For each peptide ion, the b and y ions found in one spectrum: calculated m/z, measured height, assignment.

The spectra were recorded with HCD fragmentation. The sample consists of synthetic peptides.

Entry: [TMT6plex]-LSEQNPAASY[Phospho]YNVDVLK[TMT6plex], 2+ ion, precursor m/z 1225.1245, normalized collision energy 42
BEGIN PEAKS
{343.254, 59} "b1"
{376.276, 100} "y1"
{430.286, 41} "b2"
{489.360, 44} "y2"
{559.329, 48} "b3"
{588.428, 35} "y3"
{687.387, 45} "b4"
{703.455, 16} "y4"
{801.430, 54} "b5"
{898.483, 7} "b6"
{916.567, 5} "y6"
{969.520, 14} "b7"
{1040.557, 7} "b8"
{1127.589, 7} "b9"
END PEAKS

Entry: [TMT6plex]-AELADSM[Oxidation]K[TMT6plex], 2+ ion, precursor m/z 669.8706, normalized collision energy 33
BEGIN PEAKS
{301.207, 32} "b1"
{376.276, 25} "y1"
{430.250, 54} "b2"
{523.311, 4} "y2"
{543.334, 35} "b3"
{610.343, 59} "y3"
{614.371, 26} "b4"
{725.370, 12} "y4"
{729.398, 100} "b5"
{796.407, 15} "y5"
{816.430, 12} "b6"
{909.491, 10} "y6"
{963.465, 4} "b7"
{1038.534, 8} "y7"
END PEAKS

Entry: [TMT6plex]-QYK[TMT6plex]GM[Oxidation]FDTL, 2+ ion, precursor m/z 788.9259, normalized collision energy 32
BEGIN PEAKS
{233.150, 3} "y2"
{358.229, 28} "b1"
{468.289, 7} "b4++"
{521.292, 7} "b2"
{541.807, 10} "b5++"
{615.341, 9} "b6++"
{672.855, 100} "b7++"
{723.379, 21} "b8++"
{878.550, 3} "b3"
{935.571, 1} "b4"
{1056.560, 3} "y7"
{1219.623, 4} "y8"
END PEAKS

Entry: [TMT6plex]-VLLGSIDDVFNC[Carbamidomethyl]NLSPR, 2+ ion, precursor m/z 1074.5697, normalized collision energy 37
BEGIN PEAKS
{175.119, 8} "y1"
{272.172, 16} "y2"
{329.239, 100} "b1"
{359.204, 9} "y3"
{442.323, 78} "b2"
{472.288, 7} "y4"
{555.407, 29} "b3"
{586.331, 6} "y5"
{612.428, 18} "b4"
{699.460, 18} "b5"
{746.361, 6} "y6"
{812.544, 5} "b6"
{860.404, 7} "y7"
{927.571, 11} "b7"
{1007.473, 8} "y8"
{1042.598, 32} "b8"
{1106.541, 44} "y9"
{1141.667, 12} "b9"
{1221.568, 30} "y10"
{1288.735, 4} "b10"
{1336.595, 9} "y11"
{1402.778, 2} "b11"
{1449.679, 4} "y12"
{1536.711, 6} "y13"
{1593.733, 21} "y14"
{1676.852, 2} "b13"
{1706.817, 12} "y15"
{1819.901, 10} "y16"
{1974.020, 2} "b16"
END PEAKS

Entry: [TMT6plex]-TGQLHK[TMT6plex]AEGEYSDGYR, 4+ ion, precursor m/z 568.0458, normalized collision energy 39
BEGIN PEAKS
{175.119, 27} "y1"
{331.218, 9} "b1"
{338.182, 2} "y2"
{375.238, 14} "b6+++"
{383.724, 11} "b5++"
{388.239, 25} "b2"
{395.204, 67} "y3"
{398.917, 7} "b7+++"
{441.931, 5} "b8+++"
{460.938, 5} "b9+++"
{503.952, 5} "b10+++"
{510.231, 7} "y4"
{516.298, 100} "b3"
{562.353, 5} "b6++"
{597.263, 15} "y5"
{597.872, 2} "b7++"
{629.382, 50} "b4"
{662.393, 2} "b8++"
{690.904, 2} "b9++"
{752.367, 6} "y11++"
{755.425, 2} "b10++"
{760.326, 10} "y6"
{766.441, 4} "b5"
{820.897, 2} "y12++"
{889.369, 2} "y7"
{946.390, 12} "y8"
{1075.433, 4} "y9"
{1146.470, 7} "y10"
END PEAKS

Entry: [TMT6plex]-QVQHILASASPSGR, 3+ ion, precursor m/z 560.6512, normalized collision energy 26
BEGIN PEAKS
{175.119, 2} "y1"
{361.711, 100} "b4++"
{416.225, 7} "y4"
{418.253, 64} "b5++"
{457.297, 2} "b2"
{474.795, 37} "b6++"
{503.257, 12} "y5"
{510.314, 25} "b7++"
{548.299, 5} "y11++"
{553.830, 5} "b8++"
{574.294, 10} "y6"
{585.356, 22} "b3"
{589.348, 2} "b9++"
{632.864, 5} "b10++"
{661.326, 29} "y7"
{722.415, 24} "b4"
{732.363, 44} "y8"
{835.499, 2} "b5"
{845.448, 64} "y9"
{958.532, 8} "y10"
END PEAKS

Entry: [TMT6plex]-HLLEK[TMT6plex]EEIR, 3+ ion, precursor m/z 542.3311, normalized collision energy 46
BEGIN PEAKS
{175.119, 100} "y1"
{184.118, 7} "b1++"
{240.660, 2} "b2++"
{288.203, 83} "y2"
{367.229, 82} "b1"
{417.246, 16} "y3"
{480.313, 45} "b2"
{540.352, 8} "b5++"
{546.288, 7} "y4"
{573.340, 5} "y7++"
{593.397, 19} "b3"
{604.874, 6} "b6++"
{629.882, 10} "y8++"
{669.395, 3} "b7++"
{722.440, 16} "b4"
{903.546, 6} "y5"
{1032.589, 5} "y6"
{1145.673, 11} "y7"
{1258.757, 9} "y8"
END PEAKS

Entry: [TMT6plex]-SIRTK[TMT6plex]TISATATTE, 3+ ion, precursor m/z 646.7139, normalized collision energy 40
BEGIN PEAKS
{148.060, 58} "y1"
{249.108, 65} "y2"
{293.697, 2} "b3++"
{317.202, 4} "b1"
{350.156, 5} "y3"
{430.286, 3} "b2"
{573.374, 7} "b6++"
{629.916, 11} "b7++"
{673.432, 42} "b8++"
{708.951, 57} "b9++"
{759.474, 100} "b10++"
{794.993, 41} "b11++"
{845.517, 8} "b12++"
END PEAKS

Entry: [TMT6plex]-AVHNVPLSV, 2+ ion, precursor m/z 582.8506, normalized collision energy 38
BEGIN PEAKS
{205.118, 8} "y2"
{301.207, 5} "b1"
{318.202, 4} "y3"
{326.192, 100} "b4++"
{375.727, 37} "b5++"
{400.276, 16} "b2"
{415.255, 18} "y4"
{424.253, 5} "b6++"
{480.795, 2} "b7++"
{537.335, 23} "b3"
{651.378, 52} "b4"
{750.446, 26} "b5"
END PEAKS